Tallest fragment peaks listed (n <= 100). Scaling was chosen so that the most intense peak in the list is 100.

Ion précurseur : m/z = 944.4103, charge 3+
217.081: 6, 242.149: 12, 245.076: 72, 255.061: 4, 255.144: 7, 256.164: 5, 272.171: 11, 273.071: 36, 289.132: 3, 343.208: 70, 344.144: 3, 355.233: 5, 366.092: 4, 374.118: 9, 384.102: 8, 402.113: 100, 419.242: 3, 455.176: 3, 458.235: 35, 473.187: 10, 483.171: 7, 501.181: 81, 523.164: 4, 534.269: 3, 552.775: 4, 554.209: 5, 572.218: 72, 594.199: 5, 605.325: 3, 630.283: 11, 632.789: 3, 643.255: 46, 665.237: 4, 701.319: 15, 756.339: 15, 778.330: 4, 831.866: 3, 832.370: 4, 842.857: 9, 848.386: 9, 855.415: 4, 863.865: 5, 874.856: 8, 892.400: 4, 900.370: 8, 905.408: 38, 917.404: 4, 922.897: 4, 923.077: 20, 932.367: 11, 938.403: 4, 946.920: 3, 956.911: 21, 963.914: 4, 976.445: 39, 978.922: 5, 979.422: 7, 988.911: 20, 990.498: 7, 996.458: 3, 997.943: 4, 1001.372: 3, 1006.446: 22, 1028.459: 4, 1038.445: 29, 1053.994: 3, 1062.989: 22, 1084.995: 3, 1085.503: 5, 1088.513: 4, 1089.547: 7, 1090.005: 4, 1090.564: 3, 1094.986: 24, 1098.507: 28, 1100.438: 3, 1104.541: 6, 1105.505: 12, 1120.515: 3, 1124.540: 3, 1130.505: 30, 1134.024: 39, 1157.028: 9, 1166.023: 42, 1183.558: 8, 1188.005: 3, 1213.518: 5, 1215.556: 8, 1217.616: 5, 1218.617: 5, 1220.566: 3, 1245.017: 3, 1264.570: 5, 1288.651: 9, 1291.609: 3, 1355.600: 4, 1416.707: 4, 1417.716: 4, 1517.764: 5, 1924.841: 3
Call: DDEVAALVIDNGS[Phospho]GMC[Carbamidomethyl]KAGFAGDDAPR
Confidence in the match: 90%
Close rivals: none in contention
Modified residues: phosphorylation on S13 and carbamidomethylation on C16
Chemical formula: C113H180N33O46PS2
Calculated monoisotopic mass: 2830.1939 Da
Error: +5.3 ppm
Intensity explained: 20%
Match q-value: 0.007
Residues whose order the peaks leave open: D1-M15, G22-D23, P26-R27
Peak assignments:
- 255.14: y2-NH3+
- 256.16: internal AAL
- 272.17: y2+
- 343.21: y3+
- 344.14: internal DEV
- 355.23: internal VAAL
- 458.24: y4+
- 552.78: y11++
- 630.28: y6+
- 632.79: y12++
- 701.32: y7+
- 848.39: y8+
- 905.41: y9+
- 938.40: parent-H2O+++
- 976.45: y10+
- 1104.54: y11+
- 1264.57: y12+
Likely co-fragmented peptide: LQQTQAQVEEVVDIMR/2 at m/z 943.99, with b2+ 242.15, y3+ 419.24, y4+ 534.27, y10+ 1217.62, y11+ 1288.65, y12+ 1416.71, y13+ 1517.76

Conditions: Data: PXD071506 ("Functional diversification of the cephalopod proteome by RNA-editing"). The study's record names Homo sapiens and Doryteuthis pealeii. Digestion was done with trypsin. Peptides were fragmented with HCD and the spectra were recorded on Orbitrap Exploris 480.